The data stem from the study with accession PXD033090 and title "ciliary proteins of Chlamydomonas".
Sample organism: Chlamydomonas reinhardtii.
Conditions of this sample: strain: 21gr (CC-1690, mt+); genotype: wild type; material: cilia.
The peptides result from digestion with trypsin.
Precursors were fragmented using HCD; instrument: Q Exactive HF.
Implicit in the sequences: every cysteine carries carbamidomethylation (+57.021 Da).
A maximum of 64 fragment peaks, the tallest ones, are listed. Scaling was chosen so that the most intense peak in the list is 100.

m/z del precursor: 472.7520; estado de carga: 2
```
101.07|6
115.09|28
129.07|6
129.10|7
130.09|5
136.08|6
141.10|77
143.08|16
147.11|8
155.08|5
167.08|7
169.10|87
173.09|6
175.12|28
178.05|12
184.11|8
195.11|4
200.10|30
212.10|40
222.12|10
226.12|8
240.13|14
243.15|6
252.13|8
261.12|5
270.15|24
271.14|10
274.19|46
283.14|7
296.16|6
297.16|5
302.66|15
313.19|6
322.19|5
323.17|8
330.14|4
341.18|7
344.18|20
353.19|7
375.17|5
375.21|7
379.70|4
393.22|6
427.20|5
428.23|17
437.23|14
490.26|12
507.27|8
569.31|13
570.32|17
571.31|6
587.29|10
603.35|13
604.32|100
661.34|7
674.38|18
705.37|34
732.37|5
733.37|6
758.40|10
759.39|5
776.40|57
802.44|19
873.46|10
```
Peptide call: APATPNAFR (secure, 99%)
PTMs: none; Molecular formula: C42H65N13O12; Precursor mass error: +2.0 ppm; Intensity explained: 64%; Bond coverage: 8 of 8
Interpreted peaks: a2 141.10 | internal AT-H2O 155.08 | b2 169.10 | internal AT 173.09 | y1 175.12 | internal PN-CO 184.11 | internal PN 212.10 | b3-H2O 222.12 | b3 240.13 | internal PAT-H2O 252.13 | internal PAT 270.15 | internal PNA 283.14 | y5 2+ 302.66 | a4 313.19 | y2 322.19 | b4-H2O 323.17 | b4 341.18 | y6-H2O 2+ 344.18 | y6 2+ 353.19 | y7-H2O 2+ 379.70 | y3 393.22 | y8-H2O 2+ 428.23 | y8 2+ 437.23 | y4 507.27 | y5-NH3 587.29 | y5 604.32 | y6 705.37 | y7-H2O 758.40 | y7 776.40 | y8 873.46
Probably co-isolated: AAGAALTDVR, 2+, precursor 472.76. Ions: b2 143.08 | b3 200.10 | b4 271.14 | y2 274.19 | y4 490.26 | y5 603.35 | y6 674.38 | y8 802.44